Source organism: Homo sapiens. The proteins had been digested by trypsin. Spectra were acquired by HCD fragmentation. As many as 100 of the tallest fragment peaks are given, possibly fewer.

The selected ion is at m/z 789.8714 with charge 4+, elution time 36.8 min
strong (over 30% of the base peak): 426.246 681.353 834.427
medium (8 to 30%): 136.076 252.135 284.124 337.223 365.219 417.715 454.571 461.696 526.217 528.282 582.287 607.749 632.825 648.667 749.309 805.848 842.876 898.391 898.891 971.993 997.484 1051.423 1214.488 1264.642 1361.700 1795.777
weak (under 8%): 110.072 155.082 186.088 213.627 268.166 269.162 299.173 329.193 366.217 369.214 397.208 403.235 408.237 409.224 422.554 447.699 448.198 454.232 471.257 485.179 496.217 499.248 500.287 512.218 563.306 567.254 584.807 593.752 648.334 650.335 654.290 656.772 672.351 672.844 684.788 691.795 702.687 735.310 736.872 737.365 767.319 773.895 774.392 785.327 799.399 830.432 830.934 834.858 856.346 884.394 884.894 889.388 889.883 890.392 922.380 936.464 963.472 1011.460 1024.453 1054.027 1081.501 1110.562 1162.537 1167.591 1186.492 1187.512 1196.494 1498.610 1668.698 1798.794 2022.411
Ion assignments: 329.193 -> y3; 426.246 -> y4; 213.627 -> y4++; 563.306 -> y5; 650.335 -> y6; 737.365 -> y7; 834.427 -> y8; 417.715 -> y8++; 997.484 -> y9; 499.248 -> y9++; 1110.562 -> y10; 1167.591 -> y11; 1264.642 -> y12; 632.825 -> y12++; 1361.700 -> y13; 681.353 -> y13++; 454.571 -> y13+++; 773.895 -> y15++; 830.432 -> y16++; 971.993 -> y19++; 648.334 -> y19+++; 702.687 -> y20+++; 496.217 -> b5; 567.254 -> b6; 654.290 -> b7; 785.327 -> b8; 922.380 -> b9; 461.696 -> b9++; 1051.423 -> b10; 526.217 -> b10++; 1214.488 -> b11; 607.749 -> b11++; 684.788 -> b13++; 749.309 -> b14++; 805.848 -> b15++; 1795.777 -> b17; 898.391 -> b17++; 408.237 -> y4-H2O; 409.224 -> y4-NH3; 672.351 -> y13-H2O++; 672.844 -> y13-NH3++; 736.872 -> y14-NH3++; 963.472 -> y19-NH3++; 155.082 -> b2-H2O; 767.319 -> b8-H2O; 1196.494 -> b11-H2O; 889.388 -> b17-H2O++; 889.883 -> b17-NH3++; 1186.492 -> a11; 186.088 -> GQ internal; 252.135 -> PPG internal; 268.166 -> PGL internal; 284.124 -> PGE internal; 299.173 -> LGQ internal; 365.219 -> PPGL internal; 397.208 -> PGEL internal; 454.232 -> PGELG internal; 485.179 -> SMHE internal; 528.282 -> PPGLY internal; 582.287 -> PGELGQ internal; 110.072 -> imm(H); 136.076 -> imm(Y); 648.667 -> y19+++ 13C; 774.392 -> y15++ 13C; 830.934 -> y16++ 13C; 898.891 -> b17++ 13C
Best hit: ATGEHASMHEYPGELGQPPGLYPSSHPPGR
Probability: 99%
Elemental formula: C138H202N40O44S | Monoisotopic mass: 3155.4519 Da | Precursor error: +1.4 ppm | Intensity explained: 87% | Bonds covered: 21 of 29 | Source protein: Voltage-dependent L-type calcium channel subunit beta-1 (CACNB1, Q02641) | Location: 458-487 | Protein's organism: Homo sapiens | Order taken from the database: A1-H5, P12-G13, G16-Q17, P28-R30